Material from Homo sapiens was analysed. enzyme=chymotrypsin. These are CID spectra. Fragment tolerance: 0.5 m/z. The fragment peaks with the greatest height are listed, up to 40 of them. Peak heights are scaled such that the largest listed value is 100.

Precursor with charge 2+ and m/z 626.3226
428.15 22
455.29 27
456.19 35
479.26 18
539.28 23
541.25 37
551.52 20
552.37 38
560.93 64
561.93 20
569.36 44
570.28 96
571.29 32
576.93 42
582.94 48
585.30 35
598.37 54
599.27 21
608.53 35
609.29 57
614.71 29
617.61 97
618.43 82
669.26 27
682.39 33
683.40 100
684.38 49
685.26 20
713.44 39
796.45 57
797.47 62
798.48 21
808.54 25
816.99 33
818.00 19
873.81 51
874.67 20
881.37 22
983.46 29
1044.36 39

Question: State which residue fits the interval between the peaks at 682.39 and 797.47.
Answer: The distance between the peaks is 115.08, which fits the residue mass of aspartate (D), 115.03.

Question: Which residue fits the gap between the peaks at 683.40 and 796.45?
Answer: The residue mass of leucine or isoleucine (L/I) is 113.08, which matches the gap of 113.05.

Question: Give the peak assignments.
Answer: 455.29 -> y4 | 570.28 -> y5 +D | 683.40 -> y6 +L | 796.45 -> y7 +L | 456.19 -> b4 | 569.36 -> b5 +L | 682.39 -> b6 +L | 797.47 -> b7 +D | 983.46 -> b9 +VS | 428.15 -> a4 | 617.61 -> p-H2O++ | 571.29 -> y5 13C | 684.38 -> y6 13C | 798.48 -> b7 13C

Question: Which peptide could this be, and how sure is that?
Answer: GPDWLLDVSHL
Chance of being right: 0.99

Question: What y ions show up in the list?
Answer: y4, y5, y6 and y7.